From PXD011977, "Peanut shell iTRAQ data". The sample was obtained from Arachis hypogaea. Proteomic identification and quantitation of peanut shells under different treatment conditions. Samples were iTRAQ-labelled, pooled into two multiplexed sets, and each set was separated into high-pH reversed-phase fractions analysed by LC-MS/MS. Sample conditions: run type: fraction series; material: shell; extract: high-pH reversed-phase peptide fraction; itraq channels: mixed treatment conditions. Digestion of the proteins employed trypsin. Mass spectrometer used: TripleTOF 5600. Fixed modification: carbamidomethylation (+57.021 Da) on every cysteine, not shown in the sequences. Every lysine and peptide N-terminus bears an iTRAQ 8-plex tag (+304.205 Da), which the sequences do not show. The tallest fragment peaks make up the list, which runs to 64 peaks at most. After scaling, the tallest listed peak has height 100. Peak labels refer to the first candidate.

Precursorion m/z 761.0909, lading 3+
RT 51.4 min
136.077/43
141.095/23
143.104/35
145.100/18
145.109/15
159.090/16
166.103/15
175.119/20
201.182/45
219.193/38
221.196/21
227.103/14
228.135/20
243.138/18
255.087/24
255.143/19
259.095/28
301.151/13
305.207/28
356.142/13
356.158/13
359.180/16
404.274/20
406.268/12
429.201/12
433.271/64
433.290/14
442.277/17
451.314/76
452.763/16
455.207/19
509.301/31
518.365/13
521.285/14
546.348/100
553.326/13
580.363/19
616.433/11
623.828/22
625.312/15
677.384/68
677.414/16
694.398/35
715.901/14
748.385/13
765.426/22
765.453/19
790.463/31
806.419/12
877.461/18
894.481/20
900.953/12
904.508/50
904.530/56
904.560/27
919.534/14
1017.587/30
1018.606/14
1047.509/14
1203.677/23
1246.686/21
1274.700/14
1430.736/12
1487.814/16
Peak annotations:
ion	m/z
b1	433.271
y1	451.314
a2	518.365
b2	546.348
y2	580.363
y9-H2O 2+	623.828
b3	677.384
y3	694.398
y4	765.453
y5-NH3	877.461
y5	894.481
b5	904.530
b6	1017.587
b8	1203.677
b9	1274.700
Top candidate: QIMLNIADALEANEK
Confidence in the match: 99%
Lower-ranked matches: none
Modifications: only the fixed ones; Chemical formula: C85[13C]14H169N25[15N]2O31S; Mass error: -4.4 ppm; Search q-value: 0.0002; Order not shown by the fragments: L4-N5, A7-D8